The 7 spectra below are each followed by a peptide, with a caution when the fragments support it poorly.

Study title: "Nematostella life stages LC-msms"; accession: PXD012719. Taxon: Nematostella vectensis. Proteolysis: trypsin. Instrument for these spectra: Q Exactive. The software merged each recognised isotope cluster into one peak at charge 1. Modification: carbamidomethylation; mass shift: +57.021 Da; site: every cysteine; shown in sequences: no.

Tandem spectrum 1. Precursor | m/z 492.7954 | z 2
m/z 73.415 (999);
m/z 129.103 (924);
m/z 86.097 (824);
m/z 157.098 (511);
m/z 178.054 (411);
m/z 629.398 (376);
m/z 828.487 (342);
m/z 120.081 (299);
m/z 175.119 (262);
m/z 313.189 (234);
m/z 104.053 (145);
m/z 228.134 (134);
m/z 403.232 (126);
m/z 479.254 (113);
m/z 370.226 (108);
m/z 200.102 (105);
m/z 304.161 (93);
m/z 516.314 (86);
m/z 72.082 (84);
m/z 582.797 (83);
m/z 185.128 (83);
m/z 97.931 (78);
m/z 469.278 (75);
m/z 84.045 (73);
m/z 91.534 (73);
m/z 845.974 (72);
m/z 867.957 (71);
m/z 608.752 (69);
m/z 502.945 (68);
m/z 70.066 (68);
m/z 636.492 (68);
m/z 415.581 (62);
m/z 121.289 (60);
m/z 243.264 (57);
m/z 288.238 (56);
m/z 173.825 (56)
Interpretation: (carb)-IAQLIVER
Confidence: 90%
Formula: C43H77N13O13
Calculated mass: 983.5764 Da
Species: Nematostella vectensis
Peak identities: a1 129.103; imm. L/I 86.097; b1 157.098; y5 629.398; y7 828.487; y1 175.119; int AQL 313.189; b2 228.134; y3 403.232; y6-H2O(2+) 370.226; int AQ 200.102; y2 304.161; y4 516.314; imm. V 72.082; b4 469.278; imm. E-H2O 84.045

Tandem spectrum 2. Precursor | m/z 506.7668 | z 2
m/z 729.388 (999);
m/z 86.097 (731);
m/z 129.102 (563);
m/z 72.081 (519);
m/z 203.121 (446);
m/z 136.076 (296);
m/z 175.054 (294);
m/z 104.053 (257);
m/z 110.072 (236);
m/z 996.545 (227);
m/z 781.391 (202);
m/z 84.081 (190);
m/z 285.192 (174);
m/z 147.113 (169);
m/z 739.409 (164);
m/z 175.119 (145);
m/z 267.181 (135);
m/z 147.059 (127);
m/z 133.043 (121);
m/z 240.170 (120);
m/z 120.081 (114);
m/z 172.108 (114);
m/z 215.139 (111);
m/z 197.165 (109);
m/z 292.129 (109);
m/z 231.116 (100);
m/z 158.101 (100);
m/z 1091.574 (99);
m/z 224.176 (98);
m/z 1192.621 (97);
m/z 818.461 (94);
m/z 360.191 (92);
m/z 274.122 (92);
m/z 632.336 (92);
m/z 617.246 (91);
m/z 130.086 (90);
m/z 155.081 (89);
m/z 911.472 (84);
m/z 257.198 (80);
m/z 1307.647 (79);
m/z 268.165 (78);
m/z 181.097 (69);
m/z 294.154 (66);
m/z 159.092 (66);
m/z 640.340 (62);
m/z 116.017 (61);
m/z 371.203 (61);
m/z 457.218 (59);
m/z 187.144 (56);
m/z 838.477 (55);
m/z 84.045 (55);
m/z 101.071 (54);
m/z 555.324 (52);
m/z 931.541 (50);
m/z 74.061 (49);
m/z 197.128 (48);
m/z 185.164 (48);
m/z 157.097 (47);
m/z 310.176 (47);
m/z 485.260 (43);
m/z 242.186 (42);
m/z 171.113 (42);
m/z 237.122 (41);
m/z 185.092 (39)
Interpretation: (carb)-MVVNHLEK
Confidence: 50%
Lower-ranked matches: none of these [50%]
Peak identities: imm. L/I 86.097; y1-H2O 129.102; imm. V 72.081; b1 175.054; imm. M 104.053; imm. H 110.072; imm. K-NH3 84.081; y1 147.113; y6 739.409; a1 147.059; b2 274.122; y1-NH3 130.086; y5 640.340; y7 838.477; imm. E-H2O 84.045

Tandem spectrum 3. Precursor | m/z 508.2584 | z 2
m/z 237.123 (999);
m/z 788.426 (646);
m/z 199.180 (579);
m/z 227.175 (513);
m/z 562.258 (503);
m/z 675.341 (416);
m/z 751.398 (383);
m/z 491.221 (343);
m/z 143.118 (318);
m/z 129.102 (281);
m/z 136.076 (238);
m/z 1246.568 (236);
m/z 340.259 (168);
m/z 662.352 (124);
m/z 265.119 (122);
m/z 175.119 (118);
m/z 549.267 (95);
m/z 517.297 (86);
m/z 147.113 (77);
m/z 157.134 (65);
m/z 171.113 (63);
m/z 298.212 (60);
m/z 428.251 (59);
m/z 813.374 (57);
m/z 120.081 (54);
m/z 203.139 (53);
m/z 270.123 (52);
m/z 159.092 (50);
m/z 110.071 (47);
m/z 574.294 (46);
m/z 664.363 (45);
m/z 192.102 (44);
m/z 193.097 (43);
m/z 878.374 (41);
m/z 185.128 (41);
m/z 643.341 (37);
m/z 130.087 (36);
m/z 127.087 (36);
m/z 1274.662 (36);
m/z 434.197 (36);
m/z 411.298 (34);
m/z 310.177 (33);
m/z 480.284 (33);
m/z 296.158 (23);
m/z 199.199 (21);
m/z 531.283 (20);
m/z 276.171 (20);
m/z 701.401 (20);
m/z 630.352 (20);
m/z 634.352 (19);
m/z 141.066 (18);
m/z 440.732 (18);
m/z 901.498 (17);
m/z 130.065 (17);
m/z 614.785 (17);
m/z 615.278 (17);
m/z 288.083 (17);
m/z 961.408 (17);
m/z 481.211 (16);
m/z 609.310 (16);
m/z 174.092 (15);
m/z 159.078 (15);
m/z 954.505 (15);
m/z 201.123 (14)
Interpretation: TYSFKGELA
Confidence: 65%
Lower-ranked matches: none of these [35%]
Peak identities: a2 237.123; y7 751.398; imm. Y 136.076; b2 265.119; y5 517.297; int KGEL 428.251; b7 813.374; imm. F 120.081; y2 203.139; y6 664.363; y2-H2O 185.128; b4-H2O 481.211; b5-H2O 609.310

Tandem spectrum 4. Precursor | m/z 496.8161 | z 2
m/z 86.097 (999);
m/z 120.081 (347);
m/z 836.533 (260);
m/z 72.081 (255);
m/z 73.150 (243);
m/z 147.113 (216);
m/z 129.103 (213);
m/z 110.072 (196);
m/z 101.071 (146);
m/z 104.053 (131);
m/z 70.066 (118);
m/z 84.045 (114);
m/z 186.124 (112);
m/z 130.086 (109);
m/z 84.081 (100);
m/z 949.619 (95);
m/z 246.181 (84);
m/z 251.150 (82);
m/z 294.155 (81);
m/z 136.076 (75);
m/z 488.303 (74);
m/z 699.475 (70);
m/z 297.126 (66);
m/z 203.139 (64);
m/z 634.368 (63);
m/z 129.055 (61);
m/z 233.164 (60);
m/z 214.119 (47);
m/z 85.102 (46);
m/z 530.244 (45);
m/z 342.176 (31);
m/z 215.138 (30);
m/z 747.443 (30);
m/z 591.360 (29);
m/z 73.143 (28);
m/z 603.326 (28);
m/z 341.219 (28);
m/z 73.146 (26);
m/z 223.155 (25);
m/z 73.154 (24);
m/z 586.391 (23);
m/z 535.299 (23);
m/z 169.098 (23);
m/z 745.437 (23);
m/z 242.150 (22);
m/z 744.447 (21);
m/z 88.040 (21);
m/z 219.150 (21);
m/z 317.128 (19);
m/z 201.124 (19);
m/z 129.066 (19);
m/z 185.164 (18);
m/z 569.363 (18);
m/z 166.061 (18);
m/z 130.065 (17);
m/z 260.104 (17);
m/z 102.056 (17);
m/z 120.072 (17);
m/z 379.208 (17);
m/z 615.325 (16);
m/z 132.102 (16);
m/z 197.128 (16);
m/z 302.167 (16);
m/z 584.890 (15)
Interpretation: (carb)-LHLQVIVK
Confidence: 90%
Formula: C46H81N13O11
Calculated mass: 991.6179 Da
Species: Nematostella vectensis
Peak identities: imm. L/I 86.097; y7 836.533; imm. V 72.081; y1 147.113; a1 129.103; imm. H 110.072; imm. Q 101.071; imm. Q-NH3 84.045; y1-NH3 130.086; imm. K-NH3 84.081; y2 246.181; int HL 251.150; b2 294.155; prec-NH3(2+) 488.303; y6 699.475; b5 634.368; b6 747.443; int LQV 341.219; int HL-CO 223.155; y5 586.391; b4 535.299; int LQ 242.150; y5-NH3 569.363; int HLQ 379.208

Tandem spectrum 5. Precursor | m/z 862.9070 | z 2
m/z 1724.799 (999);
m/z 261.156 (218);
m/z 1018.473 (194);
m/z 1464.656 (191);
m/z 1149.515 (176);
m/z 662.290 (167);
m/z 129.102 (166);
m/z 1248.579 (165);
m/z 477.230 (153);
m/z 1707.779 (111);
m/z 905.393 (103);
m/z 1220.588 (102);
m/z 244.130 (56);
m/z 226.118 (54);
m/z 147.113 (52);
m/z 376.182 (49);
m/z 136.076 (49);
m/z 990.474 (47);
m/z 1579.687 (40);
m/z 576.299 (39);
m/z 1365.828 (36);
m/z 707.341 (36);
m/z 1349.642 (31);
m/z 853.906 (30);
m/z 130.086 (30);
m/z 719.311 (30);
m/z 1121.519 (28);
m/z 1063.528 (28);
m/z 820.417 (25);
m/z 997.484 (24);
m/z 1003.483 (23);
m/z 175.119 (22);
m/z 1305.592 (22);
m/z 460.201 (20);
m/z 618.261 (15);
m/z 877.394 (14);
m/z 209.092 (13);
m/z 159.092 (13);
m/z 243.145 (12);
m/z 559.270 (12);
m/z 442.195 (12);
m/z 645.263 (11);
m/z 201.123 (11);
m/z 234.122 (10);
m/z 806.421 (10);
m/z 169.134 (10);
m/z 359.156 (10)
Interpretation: RFENDGWLMVTDNK
Confidence: 75%
Lower-ranked matches: none of these [25%]
Peak identities: prec 1724.799; y2 261.156; b8 1018.473; b12 1464.656; b9 1149.515; b5 662.290; y1-H2O 129.102; b10 1248.579; y4 477.230; b7 905.393; a10 1220.588; y2-NH3 244.130; y1 147.113; y3 376.182; a8 990.474; y5 576.299; y6 707.341; b11 1349.642; prec-H2O(2+) 853.906; y1-NH3 130.086; b6 719.311; a9 1121.519; y9 1063.528; y7 820.417; y4-NH3 460.201; a7 877.394; imm. W 159.092; y2-H2O 243.145; y5-NH3 559.270; b5-NH3 645.263; int VT 201.123; y3-NH3 359.156

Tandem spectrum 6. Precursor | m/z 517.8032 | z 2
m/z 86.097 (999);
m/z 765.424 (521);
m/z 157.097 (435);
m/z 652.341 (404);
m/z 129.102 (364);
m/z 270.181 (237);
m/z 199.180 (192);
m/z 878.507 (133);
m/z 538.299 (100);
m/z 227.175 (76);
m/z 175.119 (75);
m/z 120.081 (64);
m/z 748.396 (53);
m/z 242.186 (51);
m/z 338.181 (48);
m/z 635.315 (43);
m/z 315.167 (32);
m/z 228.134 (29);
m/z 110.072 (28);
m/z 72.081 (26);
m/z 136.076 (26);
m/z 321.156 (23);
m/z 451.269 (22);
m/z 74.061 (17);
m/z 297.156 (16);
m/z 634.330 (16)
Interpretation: (carb)-LIINSLYR
Confidence: 90%
Formula: C47H79N13O13
Calculated mass: 1033.5920 Da
Species: Nematostella vectensis
Peak identities: imm. L/I 86.097; y6 765.424; b1 157.097; y5 652.341; a1 129.102; b2 270.181; int II-CO 199.180; y7 878.507; y4 538.299; int II 227.175; y1 175.119; y6-NH3 748.396; a2 242.186; y2 338.181; y5-NH3 635.315; int INS 315.167; int IN 228.134; imm. Y 136.076; y2-NH3 321.156; y3 451.269; int INS-H2O 297.156; y5-H2O 634.330

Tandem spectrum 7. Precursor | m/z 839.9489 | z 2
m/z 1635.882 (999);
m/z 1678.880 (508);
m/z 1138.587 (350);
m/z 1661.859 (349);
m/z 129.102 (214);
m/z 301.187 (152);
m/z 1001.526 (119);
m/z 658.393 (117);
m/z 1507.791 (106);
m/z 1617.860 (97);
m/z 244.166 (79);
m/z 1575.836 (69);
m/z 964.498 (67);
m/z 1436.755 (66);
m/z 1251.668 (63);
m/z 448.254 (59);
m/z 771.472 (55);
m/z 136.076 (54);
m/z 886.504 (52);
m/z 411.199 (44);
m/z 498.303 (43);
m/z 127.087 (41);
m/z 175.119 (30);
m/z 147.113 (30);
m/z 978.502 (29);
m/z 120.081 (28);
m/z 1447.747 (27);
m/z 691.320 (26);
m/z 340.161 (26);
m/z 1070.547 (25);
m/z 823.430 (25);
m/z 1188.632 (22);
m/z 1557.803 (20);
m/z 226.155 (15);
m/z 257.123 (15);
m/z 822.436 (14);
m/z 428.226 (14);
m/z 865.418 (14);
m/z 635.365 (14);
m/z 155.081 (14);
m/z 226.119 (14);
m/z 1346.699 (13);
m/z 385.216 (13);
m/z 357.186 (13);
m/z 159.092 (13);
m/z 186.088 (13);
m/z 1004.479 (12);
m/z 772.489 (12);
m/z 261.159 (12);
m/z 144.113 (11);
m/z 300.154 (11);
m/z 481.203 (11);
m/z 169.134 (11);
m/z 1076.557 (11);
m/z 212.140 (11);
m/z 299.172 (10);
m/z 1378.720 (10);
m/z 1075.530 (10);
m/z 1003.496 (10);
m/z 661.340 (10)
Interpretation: (carb)-KANALHDDLPLFGPK
Confidence: 85%
Lower-ranked matches: none of these [15%]
Formula: C76H119N21O22
Calculated mass: 1677.8839 Da
Species: Nematostella vectensis
Peak identities: y10 1138.587; y1-H2O 129.102; y3 301.187; y9 1001.526; y6 658.393; y14 1507.791; y2 244.166; y13 1436.755; y11 1251.668; y4 448.254; y7 771.472; y8 886.504; b4-NH3 411.199; y1 147.113; imm. F 120.081; b3-NH3 340.161; y2-H2O 226.155; int ANA 257.123; b4 428.226; b2-NH3 226.119; b3 357.186; b9-NH3 1004.479; a1 144.113; int LHDD 481.203; int NAL 299.172; b12 1378.720; b9-H2O 1003.496; b6-NH3 661.340